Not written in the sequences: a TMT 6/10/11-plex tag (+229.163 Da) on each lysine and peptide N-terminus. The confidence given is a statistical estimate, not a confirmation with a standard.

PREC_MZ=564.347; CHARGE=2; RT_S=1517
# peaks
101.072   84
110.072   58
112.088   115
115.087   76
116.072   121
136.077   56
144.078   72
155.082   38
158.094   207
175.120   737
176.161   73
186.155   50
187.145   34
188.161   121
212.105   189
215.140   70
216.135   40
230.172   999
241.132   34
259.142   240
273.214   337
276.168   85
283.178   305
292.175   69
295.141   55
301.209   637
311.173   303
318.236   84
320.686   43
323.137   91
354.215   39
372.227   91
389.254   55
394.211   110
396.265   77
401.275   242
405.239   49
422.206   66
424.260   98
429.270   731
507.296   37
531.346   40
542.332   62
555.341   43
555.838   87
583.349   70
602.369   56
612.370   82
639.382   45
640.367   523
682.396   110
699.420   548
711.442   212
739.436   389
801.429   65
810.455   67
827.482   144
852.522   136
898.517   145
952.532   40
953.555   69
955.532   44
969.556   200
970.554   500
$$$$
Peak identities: 175.12 y1 +R; 276.17 y2 +T; 389.25 y3 +L; 602.37 y6 +GGV; 699.42 y7 +P; 827.48 y8 +Q; 301.21 b1 +A; 429.27 b2 +Q; 583.35 b4 +PG; 640.37 b5 +G; 739.44 b6 +V; 852.52 b7 +L; 158.09 y1-17; 259.14 y2-17; 372.23 y3-17; 682.40 y7-17; 810.46 y8-17; 405.24 y8-18^2+; 273.21 a1; 401.28 a2; 612.37 a5; 711.44 a6; 555.34 precursor-18^2+; 555.84 precursor-17^2+; 155.08 internal PG; 187.15 internal LT-28; 212.11 internal PGG; 215.14 internal LT; 311.17 internal PGGV; 424.26 internal PGGVL; 101.07 imm. Q; 112.09 imm. R-17; 230.17 cleaved tag
Proposed peptide: AQPGGVLTR (99%)
Mods: only the fixed ones
Elemental formula: C46[13C]4H87N14[15N]O14
Matched intensity: 73%
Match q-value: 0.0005
Precursor neutral mass: 1126.679 Da

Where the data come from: A single TMT-labelled proteomics run of an Erwinia sample, apparently testing acquisition settings (Top10 HCD, isolation width 2, stepped collision energy 45, 60 min gradient). Digestion of the proteins employed trypsin. Acquired with HCD fragmentation.